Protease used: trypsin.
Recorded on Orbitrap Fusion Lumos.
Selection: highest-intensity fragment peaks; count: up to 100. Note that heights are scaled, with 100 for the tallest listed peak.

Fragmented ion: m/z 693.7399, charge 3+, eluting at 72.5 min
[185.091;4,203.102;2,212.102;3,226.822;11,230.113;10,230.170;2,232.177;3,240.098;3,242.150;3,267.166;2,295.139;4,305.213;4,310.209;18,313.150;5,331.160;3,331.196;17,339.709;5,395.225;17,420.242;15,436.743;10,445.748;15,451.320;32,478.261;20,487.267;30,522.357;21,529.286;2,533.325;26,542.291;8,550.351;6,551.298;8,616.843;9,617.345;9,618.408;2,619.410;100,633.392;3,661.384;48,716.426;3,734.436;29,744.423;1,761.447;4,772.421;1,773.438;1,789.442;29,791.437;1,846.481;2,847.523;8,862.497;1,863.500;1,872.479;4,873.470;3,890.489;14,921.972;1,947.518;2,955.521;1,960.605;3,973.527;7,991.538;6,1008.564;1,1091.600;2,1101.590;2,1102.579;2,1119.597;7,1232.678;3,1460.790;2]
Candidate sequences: {"(+304.21)-DLQQTTQLLDPAK(+304.21)": "90%"}
Mods: a TMTpro tag on the N-terminus and a TMTpro tag on K13
Error: +5.3 ppm
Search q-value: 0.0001
Residues whose order the peaks leave open: none
Annotation: 451.320 (y1); 522.357 (y2); 619.410 (y3); 310.209 (y3++); 734.436 (y4); 847.523 (y5); 960.605 (y6); 420.242 (b1); 533.325 (b2); 661.384 (b3); 789.442 (b4); 890.489 (b5); 991.538 (b6); 1119.597 (b7); 1232.678 (b8); 1460.790 (b10); 716.426 (y4-H2O); 772.421 (b4-NH3); 872.479 (b5-H2O); 873.470 (b5-NH3); 973.527 (b6-H2O); 1101.590 (b7-H2O); 1102.579 (b7-NH3); 633.392 (a3); 761.447 (a4); 862.497 (a5); 1091.600 (a7); 185.091 (int TT-H2O); 203.102 (int TT); 212.102 (int QT-H2O); 230.113 (int QT); 242.150 (int LQ); 313.150 (int QTT-H2O); 331.160 (int QTT); 305.213 (cleaved tag); 863.500 (a5 isotope)